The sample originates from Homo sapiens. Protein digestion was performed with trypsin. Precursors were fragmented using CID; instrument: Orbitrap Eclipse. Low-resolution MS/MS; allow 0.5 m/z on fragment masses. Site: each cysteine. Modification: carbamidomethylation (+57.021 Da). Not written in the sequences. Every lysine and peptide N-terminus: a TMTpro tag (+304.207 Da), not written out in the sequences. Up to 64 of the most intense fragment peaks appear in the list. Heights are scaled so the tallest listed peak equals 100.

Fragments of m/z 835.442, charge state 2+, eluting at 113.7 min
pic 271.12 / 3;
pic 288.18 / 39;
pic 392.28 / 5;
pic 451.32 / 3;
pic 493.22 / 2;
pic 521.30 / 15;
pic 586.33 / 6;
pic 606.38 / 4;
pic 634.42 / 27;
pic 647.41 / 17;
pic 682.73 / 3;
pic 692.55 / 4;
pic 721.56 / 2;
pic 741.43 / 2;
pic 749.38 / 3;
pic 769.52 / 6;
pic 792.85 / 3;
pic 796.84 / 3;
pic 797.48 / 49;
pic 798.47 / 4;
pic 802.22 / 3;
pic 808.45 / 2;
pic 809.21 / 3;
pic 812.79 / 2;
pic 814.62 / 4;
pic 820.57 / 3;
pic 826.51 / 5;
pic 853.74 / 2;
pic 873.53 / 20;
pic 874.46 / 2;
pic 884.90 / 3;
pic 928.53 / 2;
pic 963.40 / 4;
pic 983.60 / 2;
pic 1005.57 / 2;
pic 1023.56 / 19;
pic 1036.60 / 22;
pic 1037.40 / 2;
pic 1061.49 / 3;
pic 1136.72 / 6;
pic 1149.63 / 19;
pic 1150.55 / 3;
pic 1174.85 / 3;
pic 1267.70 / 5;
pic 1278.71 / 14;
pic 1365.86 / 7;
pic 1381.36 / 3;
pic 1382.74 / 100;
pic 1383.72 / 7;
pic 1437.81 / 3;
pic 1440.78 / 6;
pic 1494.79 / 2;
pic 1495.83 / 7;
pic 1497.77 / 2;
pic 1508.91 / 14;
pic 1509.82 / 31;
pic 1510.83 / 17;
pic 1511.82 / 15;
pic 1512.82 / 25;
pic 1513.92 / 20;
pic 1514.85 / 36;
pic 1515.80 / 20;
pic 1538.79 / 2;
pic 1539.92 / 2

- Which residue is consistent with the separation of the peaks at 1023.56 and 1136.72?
  Difference 113.16, in line with leucine or isoleucine (L/I) (residue mass 113.08).

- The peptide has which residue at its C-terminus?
  Arginine, i.e. R.

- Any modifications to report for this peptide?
  Nope.

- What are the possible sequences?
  {"SEIYPELMDLR": "very strong, 99%"}

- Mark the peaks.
  b9 (1382.74), b4 (797.48), y2 (288.18), b3 (634.42), y8 (1036.60), y7 (873.53), b6 (1023.56), y9 (1149.63), y5 (647.41), b2 (521.30), y10 (1278.71), b10 (1495.83), b9 iso1 (1383.72), a4 (769.52), b7 (1136.72), b8 (1267.70), prec-H2O 2+ (826.51), b1 (392.28), a3 (606.38), b4 iso1 (798.47), y9 iso1 (1150.55), y2-NH3 (271.12), y7 iso1 (874.46), b6-H2O (1005.57)

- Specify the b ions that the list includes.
  b1, b2, b3, b4, b6, b7, b8, b9 and b10.

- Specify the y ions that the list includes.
  y2, y5, y7, y8, y9 and y10.